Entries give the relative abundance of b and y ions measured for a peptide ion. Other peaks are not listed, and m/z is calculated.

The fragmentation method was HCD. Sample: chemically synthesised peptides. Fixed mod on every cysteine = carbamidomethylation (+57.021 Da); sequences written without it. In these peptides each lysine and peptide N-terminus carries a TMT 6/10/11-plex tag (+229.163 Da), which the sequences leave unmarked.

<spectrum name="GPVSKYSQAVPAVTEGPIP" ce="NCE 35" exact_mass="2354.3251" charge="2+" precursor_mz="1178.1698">
<mz_values>116.071 229.155 287.192 383.229 483.313 570.345 688.901 738.435 786.961 822.480 872.014 880.477 922.538 927.603 987.059 1015.570 1090.666 1120.638 1177.698 1305.757 1376.794 1475.862 1643.952</mz_values>
<intensity_values>300 100 300 200 300 100 6499 10000 600 2900 1700 200 900 500 600 1400 600 200 300 1000 2200 2300 200</intensity_values>
<assignment>"y1" "y2" "b1" "y4" "b3" "b4" "b9^2" "b10^2" "b11^2" "b12^2" "b13^2" "y9" "b14^2" "b5" "b15^2" "b16^2" "b6" "b18^2" "b7" "b8" "b9" "b10" "b12"</assignment>
</spectrum>

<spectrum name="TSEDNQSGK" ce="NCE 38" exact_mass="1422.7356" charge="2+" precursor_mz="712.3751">
<mz_values>331.218 376.276 418.250 433.297 520.329 547.292 648.388 662.319 762.431 776.362 877.458 904.421 991.453 1093.532</mz_values>
<intensity_values>2964 2593 2222 4075 4075 3704 2593 10000 8149 1852 2964 2964 1852 3704</intensity_values>
<assignment>"b1" "y1" "b2" "y2" "y3" "b3" "y4" "b4" "y5" "b5" "y6" "b6" "b7" "y8"</assignment>
</spectrum>

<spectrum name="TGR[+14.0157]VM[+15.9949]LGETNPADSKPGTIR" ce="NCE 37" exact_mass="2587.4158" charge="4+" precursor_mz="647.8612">
<mz_values>175.119 279.682 288.203 331.218 388.239 402.734 424.249 450.795 487.786 494.311 543.325 551.825 552.308 587.343 602.831 635.869 659.853 682.707 692.891 734.402 743.415 767.747 801.411 805.442 807.936 836.447 892.989 987.615 1102.642</mz_values>
<intensity_values>2400 300 300 200 200 300 400 300 200 10000 2500 600 1000 400 700 3799 2700 1400 1300 300 1700 600 1801 700 600 1400 1700 300 500</intensity_values>
<assignment>"y1" "b3^2" "y2" "b1" "b2" "b5^2" "y10^3" "y6^2" "b7^2" "y7^2" "y5" "y8^2" "b8^2" "y9^2" "b9^2" "y10^2" "b10^2" "b15^3" "y11^2" "y18^3" "y12^2" "b18^3" "b13^2" "b19^3" "y13^2" "y14^2" "y15^2" "y7" "y8"</assignment>
</spectrum>

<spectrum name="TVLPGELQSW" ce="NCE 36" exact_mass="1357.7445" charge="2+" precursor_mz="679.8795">
<mz_values>205.097 292.129 331.218 430.286 543.370 640.423 697.445 816.389 826.487 939.571 1067.630</mz_values>
<intensity_values>2100 2000 1000 3899 10000 200 1700 200 8799 2100 700</intensity_values>
<assignment>"y1" "y2" "b1" "b2" "b3" "b4" "b5" "y7" "b6" "b7" "b8"</assignment>
</spectrum>